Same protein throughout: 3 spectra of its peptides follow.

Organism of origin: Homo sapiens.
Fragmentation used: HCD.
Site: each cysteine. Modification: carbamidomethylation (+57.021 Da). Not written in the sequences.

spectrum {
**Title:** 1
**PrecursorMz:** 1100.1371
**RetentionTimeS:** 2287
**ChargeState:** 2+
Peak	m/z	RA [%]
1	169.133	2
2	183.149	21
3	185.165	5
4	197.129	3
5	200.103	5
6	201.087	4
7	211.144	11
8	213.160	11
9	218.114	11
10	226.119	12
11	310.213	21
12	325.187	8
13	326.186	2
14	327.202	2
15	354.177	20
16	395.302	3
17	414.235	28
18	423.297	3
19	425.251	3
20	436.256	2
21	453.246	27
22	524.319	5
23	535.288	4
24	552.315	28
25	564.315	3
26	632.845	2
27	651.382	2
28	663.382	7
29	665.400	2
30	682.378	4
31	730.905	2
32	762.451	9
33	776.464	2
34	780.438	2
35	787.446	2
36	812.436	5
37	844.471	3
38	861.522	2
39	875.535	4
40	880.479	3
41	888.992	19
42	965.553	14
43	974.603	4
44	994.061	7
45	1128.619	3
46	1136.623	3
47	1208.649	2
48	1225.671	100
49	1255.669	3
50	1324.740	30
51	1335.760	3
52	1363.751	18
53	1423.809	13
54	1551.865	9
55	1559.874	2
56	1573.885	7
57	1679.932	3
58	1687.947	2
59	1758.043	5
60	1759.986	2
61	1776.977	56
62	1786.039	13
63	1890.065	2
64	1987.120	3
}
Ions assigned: y2 218.11, y4 414.24, y9 965.55, y10 1128.62, y11 1225.67, y12 1324.74, y13 1423.81, y14 1551.87, y15 1679.93, y16 1776.98, y16 2+ 888.99, y17 1890.07, y18 1987.12, y18 2+ 994.06, b2 213.16, b3 310.21, b4 423.30, b7 776.46, b8 875.54, b9 974.60, b16 1786.04, y2-H2O 200.10, y2-NH3 201.09, y11-NH3 1208.65, y16-NH3 2+ 880.48, a2 185.17, a4 395.30, a16 1758.04, int. VP-CO 169.13, int. LP-CO 183.15, int. VP 197.13, int. LP 211.14, int. PQ 226.12, int. PVQ 325.19, int. QVV 327.20, int. PQQ 354.18, int. PIPQ 436.26, int. PQQV 453.25, int. PQQVV 552.32, int. PIPQQ 564.32, int. PIPQQV 663.38
Candidate: VLPIPQQVVPYPQRAVPVQA (99%)

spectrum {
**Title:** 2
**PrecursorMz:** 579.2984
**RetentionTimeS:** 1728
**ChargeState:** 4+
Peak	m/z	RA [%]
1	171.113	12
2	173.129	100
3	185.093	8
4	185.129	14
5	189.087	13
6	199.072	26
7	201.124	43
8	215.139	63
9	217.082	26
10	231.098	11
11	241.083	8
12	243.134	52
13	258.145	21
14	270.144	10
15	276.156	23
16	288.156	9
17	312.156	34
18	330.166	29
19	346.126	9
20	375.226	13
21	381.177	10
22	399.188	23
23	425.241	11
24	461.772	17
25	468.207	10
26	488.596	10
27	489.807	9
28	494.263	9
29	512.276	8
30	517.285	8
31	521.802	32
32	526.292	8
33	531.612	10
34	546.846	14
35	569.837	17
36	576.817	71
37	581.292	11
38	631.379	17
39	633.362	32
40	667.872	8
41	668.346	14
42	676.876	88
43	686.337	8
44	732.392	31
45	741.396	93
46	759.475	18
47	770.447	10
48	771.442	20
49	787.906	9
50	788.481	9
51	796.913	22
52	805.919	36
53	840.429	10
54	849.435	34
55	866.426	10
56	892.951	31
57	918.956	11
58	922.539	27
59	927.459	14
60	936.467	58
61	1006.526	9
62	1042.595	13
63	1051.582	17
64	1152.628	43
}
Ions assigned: y2 276.16, y3 375.23, y5 631.38, y6 759.48, y7 922.54, y7 2+ 461.77, y8 1051.58, y8 2+ 526.29, y9 1152.63, y9 2+ 576.82, y10 2+ 633.36, y11 2+ 676.88, y12 2+ 741.40, y13 2+ 805.92, y14 2+ 849.44, y15 2+ 892.95, y16 2+ 936.47, b2 243.13, b3 330.17, y2-H2O 258.15, y8-H2O 2+ 517.29, y11-H2O 2+ 667.87, y12-H2O 2+ 732.39, y13-H2O 2+ 796.91, y14-H2O 2+ 840.43, y16-H2O 2+ 927.46, b3-H2O 312.16, b4-H2O 425.24, b5-H2O 512.28, b7-H2O 686.34, a2 215.14, int. SL-CO 173.13, int. ES-CO 189.09, int. ES-H2O 199.07, int. SL 201.12, int. ES 217.08, int. TE 231.10, int. SLS-H2O 270.14, int. SLS 288.16, int. SEE 346.13
Candidate: IESLSSSEESITEYKQKVEK (99%)

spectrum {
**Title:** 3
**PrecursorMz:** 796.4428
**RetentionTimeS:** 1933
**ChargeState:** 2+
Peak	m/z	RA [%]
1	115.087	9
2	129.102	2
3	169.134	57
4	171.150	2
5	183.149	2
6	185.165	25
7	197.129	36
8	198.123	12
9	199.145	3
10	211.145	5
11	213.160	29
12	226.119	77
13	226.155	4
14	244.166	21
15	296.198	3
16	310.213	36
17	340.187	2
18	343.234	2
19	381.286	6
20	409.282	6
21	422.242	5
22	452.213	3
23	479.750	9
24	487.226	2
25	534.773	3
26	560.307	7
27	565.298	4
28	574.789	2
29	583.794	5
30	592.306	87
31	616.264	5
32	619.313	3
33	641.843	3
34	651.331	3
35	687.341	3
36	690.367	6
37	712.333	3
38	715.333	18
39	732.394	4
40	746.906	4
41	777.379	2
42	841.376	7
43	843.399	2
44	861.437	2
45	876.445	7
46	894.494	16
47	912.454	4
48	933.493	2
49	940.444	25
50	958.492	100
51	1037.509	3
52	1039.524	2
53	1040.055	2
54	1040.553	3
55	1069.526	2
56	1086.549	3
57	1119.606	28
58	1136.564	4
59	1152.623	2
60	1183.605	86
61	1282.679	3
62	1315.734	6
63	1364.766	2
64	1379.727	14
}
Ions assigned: y2 244.17, y3 343.23, y5 619.31, y6 732.39, y7 861.44, y8 958.49, y8 2+ 479.75, y9 1086.55, y10 1183.61, y10 2+ 592.31, y11 1282.68, y11 2+ 641.84, y12 1379.73, y12 2+ 690.37, y13 2+ 746.91, b2 213.16, b3 310.21, b4 409.28, y1-H2O 129.10, y2-H2O 226.16, y8-CH4SO 894.49, y9-NH3 1069.53, y9-H2O 2+ 534.77, y10-CH4SO 1119.61, y10-CH4SO 2+ 560.31, y10-NH3 2+ 583.79, y12-CH4SO 1315.73, a2 185.17, a4 381.29, int. PV-CO 169.13, int. LP-CO 183.15, int. PV 197.13, int. PQ-CO 198.12, int. LP 211.15, int. PQ 226.12, int. PEI 340.19, int. PVPQ 422.24, int. PQPE 452.21, int. PEIM(ox) 487.23, int. PQPEI 565.30, int. PEIM(ox)E 616.26, int. PQPEIM(ox) 712.33, int. PEIM(ox)EV 715.33
Candidate: VLPVPQPEIM(ox)EVPK (99%)

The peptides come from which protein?
Beta-casein (CSN2, P05814).

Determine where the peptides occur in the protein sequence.
IESLSSSEESITEYKQKVEK (19-38), VLPVPQPEIMEVPK (90-103), VLPIPQQVVPYPQRAVPVQA (176-195).

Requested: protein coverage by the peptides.
54 of 226 residues covered (24%).